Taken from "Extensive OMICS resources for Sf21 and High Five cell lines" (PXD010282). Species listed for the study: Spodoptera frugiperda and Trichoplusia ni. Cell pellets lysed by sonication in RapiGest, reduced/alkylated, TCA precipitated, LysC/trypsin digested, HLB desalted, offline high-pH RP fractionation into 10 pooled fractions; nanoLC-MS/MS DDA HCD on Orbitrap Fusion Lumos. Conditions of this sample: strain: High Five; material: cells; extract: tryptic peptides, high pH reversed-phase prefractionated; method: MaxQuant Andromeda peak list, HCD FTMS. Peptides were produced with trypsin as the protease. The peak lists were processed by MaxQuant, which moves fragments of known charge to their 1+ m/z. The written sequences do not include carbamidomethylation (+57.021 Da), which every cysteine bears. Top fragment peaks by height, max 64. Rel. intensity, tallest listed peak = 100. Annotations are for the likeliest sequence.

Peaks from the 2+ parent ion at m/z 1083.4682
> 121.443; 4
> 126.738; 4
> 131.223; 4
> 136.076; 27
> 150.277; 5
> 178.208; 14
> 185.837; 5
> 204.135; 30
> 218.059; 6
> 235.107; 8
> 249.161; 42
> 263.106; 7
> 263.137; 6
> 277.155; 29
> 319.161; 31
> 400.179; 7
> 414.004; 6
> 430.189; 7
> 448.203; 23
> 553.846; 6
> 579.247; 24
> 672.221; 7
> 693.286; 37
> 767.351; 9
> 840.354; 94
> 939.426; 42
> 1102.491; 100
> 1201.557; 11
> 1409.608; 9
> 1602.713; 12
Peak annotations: [(204.135, "y2 +GK"), (319.161, "y3 +D"), (448.203, "y4 +E"), (579.247, "y5 +M"), (693.286, "y6 +N"), (840.354, "y7 +F"), (939.426, "y8 +V"), (1102.491, "y9 +Y"), (1201.557, "y10 +V"), (277.155, "b2 +LY"), (430.189, "y4-18"), (249.161, "a2"), (218.059, "int. GC"), (235.107, "int. YA"), (263.137, "int. VY"), (136.076, "imm. Y")]
Putative peptide: LYAGCGDNNVYVFNMEDGK 99%
Modifications: only the fixed ones; Elemental formula: C93H136N24O32S2; Calculated monoisotopic mass: 2164.9194 Da; Intensity explained: 84%; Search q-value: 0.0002; Protein match: THO complex subunit 6 (LOC113508764, A0A7E5X550); Position in protein: 129-147; Taxon: Trichoplusia ni; Observed mass: 2164.922 Da; Order taken from the database: L1-Y2, A3-N9, G18-K19